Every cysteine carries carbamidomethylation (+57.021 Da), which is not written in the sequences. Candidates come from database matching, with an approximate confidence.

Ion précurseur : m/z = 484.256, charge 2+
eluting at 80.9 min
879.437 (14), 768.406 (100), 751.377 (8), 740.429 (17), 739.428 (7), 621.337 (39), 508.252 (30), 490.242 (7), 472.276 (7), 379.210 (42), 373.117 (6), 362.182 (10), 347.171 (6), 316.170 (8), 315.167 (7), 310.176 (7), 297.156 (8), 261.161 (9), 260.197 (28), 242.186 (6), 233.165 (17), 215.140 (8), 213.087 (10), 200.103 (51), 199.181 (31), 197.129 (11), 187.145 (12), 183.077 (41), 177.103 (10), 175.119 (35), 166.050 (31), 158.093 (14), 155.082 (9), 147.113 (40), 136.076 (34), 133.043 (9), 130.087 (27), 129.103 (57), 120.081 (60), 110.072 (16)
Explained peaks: 175.12: y1 +R | 379.21: y3 +GF | 508.25: y4 +E | 621.34: y5 +L | 768.41: y6 +F | 200.10: b2 +AQ | 347.17: b3 +F | 158.09: y1-NH3 | 362.18: y3-NH3 | 490.24: y4-H2O | 751.38: y6-NH3 | 879.44: y7-NH3 | 183.08: b2-NH3 | 233.17: FL-CO internal | 261.16: FL internal | 120.08: imm F
Candidates:
1) AQFLEGFR, near certain, 99%
Molecular formula: C45H66N12O12; Intensity explained: 54%; Protein match: E3 ubiquitin-protein ligase UBR1 (Ubr1, O70481); Residues: 496-503; Taxon: Mus musculus; Observed mass: 966.497 Da

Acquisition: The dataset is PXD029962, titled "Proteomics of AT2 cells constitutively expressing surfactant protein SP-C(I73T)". Species of origin: Mus musculus. Recorded for this sample: strain: C57BL/6J; material: isolated lung alveolar type 2 cells; genotype: Sftpc I73T knock-in (I73T/CreERT). Peptides were generated by digestion with trypsin. Acquired on Q Exactive HF with HCD.